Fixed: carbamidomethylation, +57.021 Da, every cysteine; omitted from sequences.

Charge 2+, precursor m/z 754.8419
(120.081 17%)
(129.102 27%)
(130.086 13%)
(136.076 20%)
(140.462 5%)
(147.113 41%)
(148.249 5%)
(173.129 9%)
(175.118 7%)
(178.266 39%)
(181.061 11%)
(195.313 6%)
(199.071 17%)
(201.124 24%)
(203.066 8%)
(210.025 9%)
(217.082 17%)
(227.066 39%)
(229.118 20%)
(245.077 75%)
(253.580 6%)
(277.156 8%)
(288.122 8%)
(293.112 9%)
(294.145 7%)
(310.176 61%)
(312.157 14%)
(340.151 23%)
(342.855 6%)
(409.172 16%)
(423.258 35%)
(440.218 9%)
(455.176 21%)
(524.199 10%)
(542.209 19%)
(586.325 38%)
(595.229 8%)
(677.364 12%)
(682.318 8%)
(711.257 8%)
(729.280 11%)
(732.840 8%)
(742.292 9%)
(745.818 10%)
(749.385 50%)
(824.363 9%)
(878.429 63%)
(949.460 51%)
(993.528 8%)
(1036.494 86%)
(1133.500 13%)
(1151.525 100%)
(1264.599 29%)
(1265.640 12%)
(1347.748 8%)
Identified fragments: 129.102 = y1-H2O | 130.086 = y1-NH3 | 136.076 = imm Y | 147.113 = y1 | 201.124 = int. DL-CO | 203.066 = int. DS | 217.082 = a2 | 227.066 = b2-H2O | 229.118 = int. DL | 245.077 = b2 | 277.156 = int. YL | 293.112 = int. EY | 310.176 = y2 | 340.151 = b3-H2O | 423.258 = y3 | 440.218 = int. YYL | 455.176 = b4-H2O | 542.209 = b5-H2O | 586.325 = y4 | 742.292 = b7-H2O | 749.385 = y5 | 878.429 = y6 | 949.460 = y7 | 1036.494 = y8 | 1133.500 = y9-H2O | 1151.525 = y9 | 1264.599 = y10
Putative peptide: EDLDSAEYYLYK 0.99
Monoisotopic mass: 1507.6719 Da; Explained intensity: 75%; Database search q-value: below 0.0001; From protein: Small ribosomal subunit protein mS27 (Mrps27, Q8BK72); Position in protein: 83-94; Organism: Mus musculus; Observed mass: 1507.669 Da

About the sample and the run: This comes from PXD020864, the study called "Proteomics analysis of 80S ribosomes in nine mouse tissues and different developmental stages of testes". Sample species: Mus musculus. The sample: material: kidney; time: adult; extract: 80S ribosome (monosome) proteins. Digestion was done with trypsin. For these measurements the instrument was Orbitrap Fusion Lumos and fragmentation was done by HCD.